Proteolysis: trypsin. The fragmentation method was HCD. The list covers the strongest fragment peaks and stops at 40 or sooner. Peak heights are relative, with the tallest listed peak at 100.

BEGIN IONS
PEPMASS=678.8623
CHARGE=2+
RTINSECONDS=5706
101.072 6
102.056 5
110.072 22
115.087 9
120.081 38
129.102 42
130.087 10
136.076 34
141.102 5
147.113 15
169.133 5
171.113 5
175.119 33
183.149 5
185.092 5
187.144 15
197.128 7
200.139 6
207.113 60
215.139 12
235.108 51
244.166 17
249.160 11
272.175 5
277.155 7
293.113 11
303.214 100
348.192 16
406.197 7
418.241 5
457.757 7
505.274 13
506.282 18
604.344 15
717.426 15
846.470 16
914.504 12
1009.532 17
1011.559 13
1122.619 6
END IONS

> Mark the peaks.
* 175.119 = y1
* 303.214 = y2
* 418.241 = y3
* 505.274 = y4
* 604.344 = y5
* 717.426 = y6
* 846.470 = y7
* 1009.532 = y8
* 1122.619 = y9
* 235.108 = b2
* 348.192 = b3
* 207.113 = a2
* 249.160 = LY-CO internal
* 277.155 = LY internal
* 293.113 = YE internal
* 406.197 = LYE internal
* 102.056 = imm. E
* 120.081 = imm. F
* 136.076 = imm. Y

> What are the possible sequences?
SFLYEIVSN(+0.98)KR [very strong, 99%]